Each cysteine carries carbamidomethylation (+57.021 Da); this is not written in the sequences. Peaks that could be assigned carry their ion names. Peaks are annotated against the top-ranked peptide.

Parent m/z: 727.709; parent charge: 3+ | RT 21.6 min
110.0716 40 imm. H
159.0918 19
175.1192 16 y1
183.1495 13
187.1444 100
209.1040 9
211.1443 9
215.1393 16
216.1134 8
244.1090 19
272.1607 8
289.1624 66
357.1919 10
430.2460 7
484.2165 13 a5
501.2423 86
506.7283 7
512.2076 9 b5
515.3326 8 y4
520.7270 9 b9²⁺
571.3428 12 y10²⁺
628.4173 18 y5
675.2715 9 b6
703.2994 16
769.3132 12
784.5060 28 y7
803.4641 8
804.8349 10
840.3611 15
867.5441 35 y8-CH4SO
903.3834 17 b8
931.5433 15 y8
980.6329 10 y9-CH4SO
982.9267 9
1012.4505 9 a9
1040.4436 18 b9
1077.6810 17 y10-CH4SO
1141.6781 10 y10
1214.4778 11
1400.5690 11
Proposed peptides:
1. SGETHYLDHPLM[+15.9949]GVIIQVR (prob. 0.99)
Calculated monoisotopic mass: 2180.1048 Da
Explained intensity: 38%
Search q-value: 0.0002
Protein: Peptidoglycan binding protein CsiV (VC_1887, Q9KQW1)
Precursor neutral mass: 2180.105 Da
Residues whose order the peaks leave open: S1-H5, L7-D8, P10-L11, G13-V14, I16-V18
Likely interfering peptide: TIGWIAHWNEMHSDPDNR (3+), giving b2 (215.1393); b3 (272.1607); y2 (289.1624); y4 (501.2423); y6 (703.2994); y7 (840.3611); y11 (1400.5690)

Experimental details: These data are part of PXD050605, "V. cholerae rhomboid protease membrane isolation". Sampled organism(s): Vibrio cholerae O1 biovar El Tor str. N16961. Membrane fractions of Vibrio cholerae wild type, a glpG deletion mutant and an rssP insertion mutant were compared by label-free proteomics. The aim was to find proteins that need the rhomboid proteases GlpG or RssP for membrane localization. Conditions of this sample: strain: N16961; material: membrane fraction; fraction: gel band 10. The protease used was trypsin. Instrument for these spectra: Orbitrap Fusion Lumos.